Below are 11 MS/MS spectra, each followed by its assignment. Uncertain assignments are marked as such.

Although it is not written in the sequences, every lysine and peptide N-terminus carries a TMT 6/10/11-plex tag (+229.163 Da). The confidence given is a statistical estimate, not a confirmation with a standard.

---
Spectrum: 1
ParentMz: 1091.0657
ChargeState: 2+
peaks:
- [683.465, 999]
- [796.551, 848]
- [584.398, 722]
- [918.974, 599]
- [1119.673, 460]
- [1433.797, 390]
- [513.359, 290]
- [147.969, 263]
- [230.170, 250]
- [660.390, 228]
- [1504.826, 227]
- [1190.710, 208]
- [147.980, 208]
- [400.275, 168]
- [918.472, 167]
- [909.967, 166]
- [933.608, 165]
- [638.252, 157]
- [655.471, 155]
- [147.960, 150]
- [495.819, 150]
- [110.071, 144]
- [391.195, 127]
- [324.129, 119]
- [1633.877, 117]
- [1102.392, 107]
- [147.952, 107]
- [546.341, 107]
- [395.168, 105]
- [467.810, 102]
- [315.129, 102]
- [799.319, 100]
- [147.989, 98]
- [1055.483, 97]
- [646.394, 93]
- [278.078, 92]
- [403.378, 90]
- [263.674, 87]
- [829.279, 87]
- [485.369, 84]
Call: LGIAVIHGEAQDAESDLVD 99%
Mods: only the fixed ones
Chemical formula: C91[13C]4H154N23[15N]O34
Bond coverage: 12 of 18
Neutral mass: 2180.117 Da
Peptide ends: one end was not made by the enzyme
Assigned peaks: b2 (400.275), b3 (513.359), b4 (584.398), b5 (683.465), b6 (796.551), b7 (933.608), b9 (1119.673), b10 (1190.710), b12 (1433.797), b13 (1504.826), b14 (1633.877), b16^2 (918.472), a3 (485.369), a5 (655.471), int. AQD (315.129), int. HGE (324.129), int. HGEA (395.168), H immonium (110.071), intact tag (230.170)

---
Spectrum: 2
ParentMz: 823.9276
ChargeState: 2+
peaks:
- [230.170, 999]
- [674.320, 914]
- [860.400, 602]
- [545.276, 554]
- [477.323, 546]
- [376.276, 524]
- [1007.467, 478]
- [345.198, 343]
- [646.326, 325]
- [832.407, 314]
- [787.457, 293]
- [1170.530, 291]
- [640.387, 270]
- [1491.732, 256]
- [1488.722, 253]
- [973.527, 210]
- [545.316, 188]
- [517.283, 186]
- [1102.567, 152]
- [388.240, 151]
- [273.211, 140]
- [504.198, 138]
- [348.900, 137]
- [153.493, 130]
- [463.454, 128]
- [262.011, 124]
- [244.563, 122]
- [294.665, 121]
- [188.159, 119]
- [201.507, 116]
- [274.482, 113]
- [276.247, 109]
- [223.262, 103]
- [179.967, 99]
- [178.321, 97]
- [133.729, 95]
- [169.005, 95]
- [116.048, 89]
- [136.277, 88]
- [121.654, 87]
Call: none found
Neutral mass: 1645.841 Da

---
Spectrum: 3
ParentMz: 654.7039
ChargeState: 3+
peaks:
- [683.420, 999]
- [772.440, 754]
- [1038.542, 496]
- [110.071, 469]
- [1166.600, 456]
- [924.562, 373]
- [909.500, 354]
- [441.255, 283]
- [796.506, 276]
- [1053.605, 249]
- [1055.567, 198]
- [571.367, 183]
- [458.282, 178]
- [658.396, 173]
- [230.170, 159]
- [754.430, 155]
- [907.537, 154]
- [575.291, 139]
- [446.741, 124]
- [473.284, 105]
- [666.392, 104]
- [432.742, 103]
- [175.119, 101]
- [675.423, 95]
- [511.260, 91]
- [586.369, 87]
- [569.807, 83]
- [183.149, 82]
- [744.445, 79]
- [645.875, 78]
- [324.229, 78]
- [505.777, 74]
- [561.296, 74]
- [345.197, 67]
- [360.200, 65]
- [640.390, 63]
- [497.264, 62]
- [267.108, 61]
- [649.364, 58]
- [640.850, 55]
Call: DLISNHEQLPILGQR 99%
Mods: only the fixed ones
Chemical formula: C83[13C]4H145N24[15N]O26
Bond coverage: 13 of 14
Neutral mass: 1961.090 Da
Assigned peaks: y1 (175.119), y3 (360.200), y4 (473.284), y5 (586.369), y6 (683.420), y7 (796.506), y8 (924.562), y9 (1053.605), b1 (345.197), b2 (458.282), b3 (571.367), b4 (658.396), b5 (772.440), b6 (909.500), b7 (1038.542), b8 (1166.600), y6-NH3 (666.392), y8-NH3 (907.537), b4-H2O (640.390), b5-H2O (754.430), b6-NH3^2 (446.741), b7-NH3^2 (511.260), b8-NH3^2 (575.291), a5 (744.445), int. HE (267.108), int. LPI (324.229), H immonium (110.071), intact tag (230.170)

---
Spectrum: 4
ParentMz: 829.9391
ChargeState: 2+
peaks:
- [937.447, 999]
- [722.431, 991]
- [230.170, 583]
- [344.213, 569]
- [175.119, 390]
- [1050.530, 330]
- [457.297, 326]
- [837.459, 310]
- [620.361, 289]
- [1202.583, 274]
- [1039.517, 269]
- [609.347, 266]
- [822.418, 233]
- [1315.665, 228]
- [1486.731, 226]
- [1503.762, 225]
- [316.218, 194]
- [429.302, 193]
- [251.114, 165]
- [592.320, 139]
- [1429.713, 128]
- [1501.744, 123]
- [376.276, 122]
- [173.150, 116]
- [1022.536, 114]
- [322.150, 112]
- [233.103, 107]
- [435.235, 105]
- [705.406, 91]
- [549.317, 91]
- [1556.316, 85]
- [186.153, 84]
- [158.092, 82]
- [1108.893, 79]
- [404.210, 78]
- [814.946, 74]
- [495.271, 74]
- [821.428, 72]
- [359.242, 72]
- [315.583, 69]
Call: NLYSDDIPH[+15.9949]ALR 60%; alternatively NLYSDDIP[+15.9949]HALR 15%
Neutral mass: 1657.864 Da
Assigned peaks for the first candidate: y1 (175.119), y3 (359.242), y5 (609.347), y6 (722.431), y7 (837.459), y9 (1039.517), y10 (1202.583), y11 (1315.665), b1 (344.213), b2 (457.297), b3 (620.361), b5 (822.418), b6 (937.447), b7 (1050.530), y1-NH3 (158.092), y4-NH3 (495.271), y5-NH3 (592.320), y6-NH3 (705.406), a1 (316.218), a2 (429.302), a7 (1022.536), p-NH3^2 (821.428), int. PH[+15.9949] (251.114), int. PH[+15.9949]A (322.150), int. IPH[+15.9949]A (435.235), intact tag (230.170)

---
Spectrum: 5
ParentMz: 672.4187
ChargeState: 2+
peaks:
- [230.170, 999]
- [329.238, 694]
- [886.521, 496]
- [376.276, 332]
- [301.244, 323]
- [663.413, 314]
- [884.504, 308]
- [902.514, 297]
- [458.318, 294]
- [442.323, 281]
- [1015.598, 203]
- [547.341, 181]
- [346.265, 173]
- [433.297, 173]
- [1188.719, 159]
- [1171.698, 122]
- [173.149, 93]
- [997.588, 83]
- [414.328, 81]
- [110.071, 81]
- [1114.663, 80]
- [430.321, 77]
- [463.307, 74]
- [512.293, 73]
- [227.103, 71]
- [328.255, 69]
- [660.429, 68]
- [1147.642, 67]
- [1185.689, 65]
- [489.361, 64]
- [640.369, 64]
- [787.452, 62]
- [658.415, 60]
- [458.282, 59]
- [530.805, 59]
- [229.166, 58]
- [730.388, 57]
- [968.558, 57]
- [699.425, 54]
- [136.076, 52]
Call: VIP[+15.9949]ELNGK 65%
Neutral mass: 1342.823 Da
Assigned peaks: y1 (376.276), y2 (433.297), y3 (547.341), y4 (660.429), y6 (902.514), y7 (1015.598), b1 (329.238), b2 (442.323), b7 (968.558), y6-H2O (884.504), y7-H2O (997.588), a1 (301.244), a2 (414.328), p-H2O^2 (663.413), intact tag (230.170)

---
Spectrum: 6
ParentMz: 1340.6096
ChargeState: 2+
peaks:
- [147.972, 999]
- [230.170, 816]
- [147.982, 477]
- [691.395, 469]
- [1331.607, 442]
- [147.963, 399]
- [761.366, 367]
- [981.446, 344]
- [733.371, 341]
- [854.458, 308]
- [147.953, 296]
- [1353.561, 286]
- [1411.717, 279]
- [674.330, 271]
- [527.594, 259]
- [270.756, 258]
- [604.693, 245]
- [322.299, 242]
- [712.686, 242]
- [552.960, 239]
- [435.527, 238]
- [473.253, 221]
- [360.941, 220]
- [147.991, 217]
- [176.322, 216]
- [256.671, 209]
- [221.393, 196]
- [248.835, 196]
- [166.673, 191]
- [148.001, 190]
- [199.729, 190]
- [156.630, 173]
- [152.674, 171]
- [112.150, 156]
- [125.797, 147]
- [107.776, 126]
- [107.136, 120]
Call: GGESGGSYGGGEEASGSGGGYGGGSGK 90%
Mods: only the fixed ones
Chemical formula: C103[13C]8H168N30[15N]2O45
Bond coverage: 7 of 26
Neutral mass: 2679.205 Da
Peptide ends: one end was not made by the enzyme
Assigned peaks: y6 (691.395), y7 (854.458), b3 (473.253), b6 (674.330), b7 (761.366), b9 (981.446), b13 (1353.561), a7 (733.371), p-H2O^2 (1331.607), intact tag (230.170)

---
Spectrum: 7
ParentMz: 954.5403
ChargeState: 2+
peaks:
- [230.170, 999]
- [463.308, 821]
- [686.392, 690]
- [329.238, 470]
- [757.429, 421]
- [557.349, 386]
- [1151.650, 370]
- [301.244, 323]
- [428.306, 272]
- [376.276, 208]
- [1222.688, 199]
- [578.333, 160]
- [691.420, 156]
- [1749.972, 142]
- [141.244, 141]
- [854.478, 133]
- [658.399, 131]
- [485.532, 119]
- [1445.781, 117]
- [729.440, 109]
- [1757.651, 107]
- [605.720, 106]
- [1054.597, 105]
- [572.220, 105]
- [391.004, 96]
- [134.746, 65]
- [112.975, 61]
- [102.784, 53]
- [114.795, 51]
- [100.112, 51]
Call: unidentified
Neutral mass: 1907.066 Da

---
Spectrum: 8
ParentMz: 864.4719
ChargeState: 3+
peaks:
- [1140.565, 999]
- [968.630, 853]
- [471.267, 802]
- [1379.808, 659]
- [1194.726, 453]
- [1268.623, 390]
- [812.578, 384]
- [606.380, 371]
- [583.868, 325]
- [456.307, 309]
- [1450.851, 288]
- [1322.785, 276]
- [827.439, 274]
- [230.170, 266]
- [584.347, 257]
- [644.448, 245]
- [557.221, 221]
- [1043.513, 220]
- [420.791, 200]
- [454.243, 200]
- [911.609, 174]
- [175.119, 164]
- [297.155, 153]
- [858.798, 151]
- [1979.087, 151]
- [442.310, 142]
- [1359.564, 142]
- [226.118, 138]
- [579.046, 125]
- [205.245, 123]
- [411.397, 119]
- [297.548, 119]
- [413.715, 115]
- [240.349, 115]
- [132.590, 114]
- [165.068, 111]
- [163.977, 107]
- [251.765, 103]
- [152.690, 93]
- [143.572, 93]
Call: GKPVAGPEQGAPSENEIPGAAR via the M+1 peak 99%
Mods: only the fixed ones
Chemical formula: C106[13C]8H186N30[15N]2O36
Bond coverage: 13 of 21
Neutral mass: 2590.394 Da (M+1 peak)
Assigned peaks: y1 (175.119), y5 (471.267), y6 (584.347), y8 (827.439), y10 (1043.513), y11 (1140.565), y13 (1268.623), b2 (644.448), b4^2 (420.791), b5 (911.609), b5^2 (456.307), b6 (968.630), b8 (1194.726), b9 (1322.785), b10 (1379.808), b11 (1450.851), y5-NH3 (454.243), int. AGP (226.118), int. PGAA (297.155), int. PSENE (557.221), intact tag (230.170)

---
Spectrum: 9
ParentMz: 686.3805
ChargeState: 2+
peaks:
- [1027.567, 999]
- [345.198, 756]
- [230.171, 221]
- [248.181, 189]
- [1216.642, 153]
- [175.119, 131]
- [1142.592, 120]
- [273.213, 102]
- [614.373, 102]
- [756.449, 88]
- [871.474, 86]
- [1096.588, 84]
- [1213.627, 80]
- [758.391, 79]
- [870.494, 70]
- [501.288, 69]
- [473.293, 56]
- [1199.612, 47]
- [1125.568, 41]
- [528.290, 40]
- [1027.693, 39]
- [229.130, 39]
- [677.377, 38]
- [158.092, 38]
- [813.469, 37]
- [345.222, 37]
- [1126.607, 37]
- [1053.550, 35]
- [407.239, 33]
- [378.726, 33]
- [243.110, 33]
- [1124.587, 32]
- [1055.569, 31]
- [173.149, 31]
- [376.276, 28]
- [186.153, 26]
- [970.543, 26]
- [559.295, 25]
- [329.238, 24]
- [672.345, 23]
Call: N[+0.9840]GVLAAGGQGAAR 99%
Mods: deamidation on N1
Chemical formula: C54[13C]4H99N18[15N]O19
Bond coverage: 10 of 12
Neutral mass: 1370.746 Da
Assigned peaks: y1 (175.119), y6 (559.295), y9 (758.391), y10 (871.474), y11 (970.543), y12 (1027.567), b1 (345.198), b3 (501.288), b4 (614.373), b6 (756.449), b7 (813.469), b8 (870.494), b10 (1055.569), b11 (1126.607), y1-NH3 (158.092), y2-NH3 (229.130), a3 (473.293), p-H2O^2 (677.377), int. GGQ (243.110), intact tag (230.171)

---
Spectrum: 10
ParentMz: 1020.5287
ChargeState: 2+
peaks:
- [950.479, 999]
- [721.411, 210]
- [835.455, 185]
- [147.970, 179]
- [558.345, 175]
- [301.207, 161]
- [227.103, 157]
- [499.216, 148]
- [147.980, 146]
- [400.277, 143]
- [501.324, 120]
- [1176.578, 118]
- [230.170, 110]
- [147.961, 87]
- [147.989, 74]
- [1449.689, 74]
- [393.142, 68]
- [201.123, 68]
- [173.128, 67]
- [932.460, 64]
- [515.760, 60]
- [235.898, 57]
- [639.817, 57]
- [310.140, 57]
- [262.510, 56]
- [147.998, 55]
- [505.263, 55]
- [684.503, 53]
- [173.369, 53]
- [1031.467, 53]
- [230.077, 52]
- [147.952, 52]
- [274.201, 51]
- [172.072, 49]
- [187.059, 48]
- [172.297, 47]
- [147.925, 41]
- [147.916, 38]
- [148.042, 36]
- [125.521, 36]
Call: AVTGYNDPETGNIISLF 99%
Mods: only the fixed ones
Chemical formula: C89[13C]4H143N20[15N]O30
Bond coverage: 8 of 16
Neutral mass: 2039.043 Da
Peptide ends: one end was not made by the enzyme
Assigned peaks: b1 (301.207), b2 (400.277), b3 (501.324), b4 (558.345), b5 (721.411), b6 (835.455), b7 (950.479), b9 (1176.578), b7-H2O (932.460), int. GN (172.072), int. VT-CO (173.128), int. VT (201.123), int. PE (227.103), int. ND (230.077), int. YND (393.142), int. PETGN (499.216), intact tag (230.170)

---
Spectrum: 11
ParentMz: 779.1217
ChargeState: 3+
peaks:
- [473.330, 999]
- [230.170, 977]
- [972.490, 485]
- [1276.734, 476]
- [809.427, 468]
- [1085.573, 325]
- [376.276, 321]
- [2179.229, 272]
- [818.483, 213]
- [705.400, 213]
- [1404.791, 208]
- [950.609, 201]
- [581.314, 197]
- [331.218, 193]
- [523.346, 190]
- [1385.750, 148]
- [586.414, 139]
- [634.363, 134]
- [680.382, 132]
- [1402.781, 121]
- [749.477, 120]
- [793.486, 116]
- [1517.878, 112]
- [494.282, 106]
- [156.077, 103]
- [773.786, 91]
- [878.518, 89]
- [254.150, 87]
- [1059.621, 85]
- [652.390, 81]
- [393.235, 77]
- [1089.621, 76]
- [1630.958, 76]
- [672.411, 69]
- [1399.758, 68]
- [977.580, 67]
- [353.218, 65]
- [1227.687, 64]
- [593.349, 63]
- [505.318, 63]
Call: unknown
Neutral mass: 2334.343 Da

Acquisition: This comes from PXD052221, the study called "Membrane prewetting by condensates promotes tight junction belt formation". Source organism: Canis lupus familiaris. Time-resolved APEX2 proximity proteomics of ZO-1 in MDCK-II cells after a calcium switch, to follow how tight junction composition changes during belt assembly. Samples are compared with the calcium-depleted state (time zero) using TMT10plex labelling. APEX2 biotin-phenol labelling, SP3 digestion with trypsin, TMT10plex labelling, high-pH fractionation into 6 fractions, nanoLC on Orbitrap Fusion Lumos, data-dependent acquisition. Digestion of the proteins employed trypsin. Which instrument? Orbitrap Fusion Lumos.